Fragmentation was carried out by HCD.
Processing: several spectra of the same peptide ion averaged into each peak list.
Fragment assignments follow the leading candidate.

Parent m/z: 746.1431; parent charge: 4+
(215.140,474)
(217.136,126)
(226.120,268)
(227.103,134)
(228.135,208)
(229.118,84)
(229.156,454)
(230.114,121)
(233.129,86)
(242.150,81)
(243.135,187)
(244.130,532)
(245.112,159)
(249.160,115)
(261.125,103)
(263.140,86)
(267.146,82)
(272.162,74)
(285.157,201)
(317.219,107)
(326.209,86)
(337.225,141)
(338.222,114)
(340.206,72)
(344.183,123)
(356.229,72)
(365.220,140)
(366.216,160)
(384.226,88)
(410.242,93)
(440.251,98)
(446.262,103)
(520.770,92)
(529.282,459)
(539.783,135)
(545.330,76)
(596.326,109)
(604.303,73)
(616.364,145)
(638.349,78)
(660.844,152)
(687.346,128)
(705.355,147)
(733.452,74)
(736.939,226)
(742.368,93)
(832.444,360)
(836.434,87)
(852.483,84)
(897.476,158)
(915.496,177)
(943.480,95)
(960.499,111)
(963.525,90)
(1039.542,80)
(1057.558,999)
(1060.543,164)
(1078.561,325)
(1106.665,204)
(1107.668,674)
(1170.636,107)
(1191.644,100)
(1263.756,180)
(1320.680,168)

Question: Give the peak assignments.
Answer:
  1057.558 y10
  215.140 a2
  529.282 y10(2+)
  832.444 y8
  1078.561 b9
  226.120 int. PQ
  243.135 b2
  915.496 b8
  1320.680 b11
  1060.543 b9-H2O
  897.476 b8-H2O
  660.844 b11(2+)
  705.355 b6
  616.364 y6
  539.783 b9(2+)
  687.346 b6-H2O
  960.499 y9
  596.326 b10(2+)
  317.219 y3
  1170.636 y11
  446.262 y4
  1191.644 b10
  943.480 y9-NH3
  520.770 y10-NH3(2+)
  229.118 int. VE
  242.150 int. QL
  1039.542 y10-H2O
  545.330 y5

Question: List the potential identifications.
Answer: {"ELPDHLPLYLEYLSQLPQSEAVEGLK": "firm, 99%"}

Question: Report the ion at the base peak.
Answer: The peak at m/z 1057.558 is the ion y10, which here means the last 10 residues (PQSEAVEGLK), charge 1+.

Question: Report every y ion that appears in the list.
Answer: y3, y4, y5, y6, y8, y9, y10 and y11.